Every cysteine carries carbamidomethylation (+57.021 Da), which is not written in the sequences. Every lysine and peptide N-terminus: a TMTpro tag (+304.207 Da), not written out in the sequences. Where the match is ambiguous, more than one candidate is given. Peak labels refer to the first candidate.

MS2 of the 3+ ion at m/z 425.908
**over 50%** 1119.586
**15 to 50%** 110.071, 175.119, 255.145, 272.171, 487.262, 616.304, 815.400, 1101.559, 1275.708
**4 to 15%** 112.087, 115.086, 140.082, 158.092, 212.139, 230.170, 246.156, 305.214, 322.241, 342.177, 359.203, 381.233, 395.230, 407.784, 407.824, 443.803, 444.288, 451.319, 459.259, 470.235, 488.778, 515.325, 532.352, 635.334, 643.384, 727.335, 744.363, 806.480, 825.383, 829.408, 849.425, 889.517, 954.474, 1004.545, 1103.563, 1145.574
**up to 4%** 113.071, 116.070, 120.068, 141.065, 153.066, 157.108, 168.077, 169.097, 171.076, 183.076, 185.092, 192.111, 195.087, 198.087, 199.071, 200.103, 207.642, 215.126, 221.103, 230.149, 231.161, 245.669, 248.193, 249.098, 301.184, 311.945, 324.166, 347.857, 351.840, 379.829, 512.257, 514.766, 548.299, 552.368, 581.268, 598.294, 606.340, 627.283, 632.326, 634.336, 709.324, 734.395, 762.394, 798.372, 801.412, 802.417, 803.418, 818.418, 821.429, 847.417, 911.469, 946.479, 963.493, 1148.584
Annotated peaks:
112.087: imm(R-NH3)
157.108: y1-H2O
158.092: y1-NH3
175.119: y1
231.161: b1^2
255.145: y2-NH3
272.171: y2
305.214: tag ion
342.177: y3-NH3
359.203: y3
395.230: b4^2
459.259: b5^2
470.235: y4-NH3
487.262: y4
515.325: b2-NH3
532.352: b2
598.294: y5-H2O
616.304: y5
643.384: b3-NH3
727.335: y6-NH3
744.363: y6
798.372: y7-NH3
815.400: y7
1004.545: b6
1275.708: precursor
Putative peptide: RAQEQSPR - almost certain
Modifications: only the fixed ones
Molecular formula: C46[13C]7H91N17[15N]2O17
Calculated mass: 1274.7016 Da
Share of listed intensity explained: 41%
Source protein: Cytokine-like nuclear factor N-PAC (Glyr1, Q922P9)
Organism: Mus musculus
Measured neutral mass: 1274.702 Da
Stretches of unproven order: none

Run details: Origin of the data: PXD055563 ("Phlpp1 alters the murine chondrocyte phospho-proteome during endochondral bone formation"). Sample origin: Mus musculus. Recorded for this sample: material: chondrocytes; extract: total protein (unenriched); fraction: 02. The digest was prepared with trypsin. Instrument of acquisition: Orbitrap Fusion Lumos.